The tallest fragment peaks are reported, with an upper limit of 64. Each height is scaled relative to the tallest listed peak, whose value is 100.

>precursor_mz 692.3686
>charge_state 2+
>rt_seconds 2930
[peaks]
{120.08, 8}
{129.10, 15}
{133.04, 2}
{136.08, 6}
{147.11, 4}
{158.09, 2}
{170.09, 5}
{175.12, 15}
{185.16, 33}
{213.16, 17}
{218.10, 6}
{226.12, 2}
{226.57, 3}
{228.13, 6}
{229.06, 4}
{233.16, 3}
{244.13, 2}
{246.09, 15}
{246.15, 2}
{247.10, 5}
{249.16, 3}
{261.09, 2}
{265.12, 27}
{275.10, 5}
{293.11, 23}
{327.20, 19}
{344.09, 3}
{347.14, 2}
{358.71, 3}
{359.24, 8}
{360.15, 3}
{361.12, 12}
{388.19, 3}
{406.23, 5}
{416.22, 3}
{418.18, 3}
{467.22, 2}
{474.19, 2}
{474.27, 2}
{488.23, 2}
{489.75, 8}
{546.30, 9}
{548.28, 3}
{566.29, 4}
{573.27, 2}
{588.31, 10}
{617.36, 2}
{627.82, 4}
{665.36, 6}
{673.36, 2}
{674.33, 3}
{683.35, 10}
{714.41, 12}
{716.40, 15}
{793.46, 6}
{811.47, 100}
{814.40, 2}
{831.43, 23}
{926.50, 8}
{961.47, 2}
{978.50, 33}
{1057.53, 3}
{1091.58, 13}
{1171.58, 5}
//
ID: VINMDPPGNTVVK - 99%
Elemental formula: C60H102N16O19S; Precursor mass error: -0.1 ppm; Protein match: PASTA domain-containing protein (Ferpe_1940, H9UEP6); Species: Fervidobacterium pennivorans; Measured neutral mass: 1382.723 Da; Stretches of unproven order: V1-I2, G8-V12
Assignments: 147.11 -> y1, 617.36 -> y6, 714.41 -> y7, 811.47 -> y8, 406.23 -> y8^2+, 926.50 -> y9, 1057.53 -> y10, 1171.58 -> y11, 213.16 -> b2, 327.20 -> b3, 573.27 -> b5, 129.10 -> y1-H2O, 793.46 -> y8-H2O, 185.16 -> a2, 361.12 -> int NMD, 467.22 -> int PPGNT, 566.29 -> int PPGNTV

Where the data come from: The sample derives from Fervidobacterium pennivorans DSM 9078. The sample: strain: DSM 9078; genome: CP003260. Proteolysis was carried out with trypsin. Instrument = Orbitrap Exploris 480.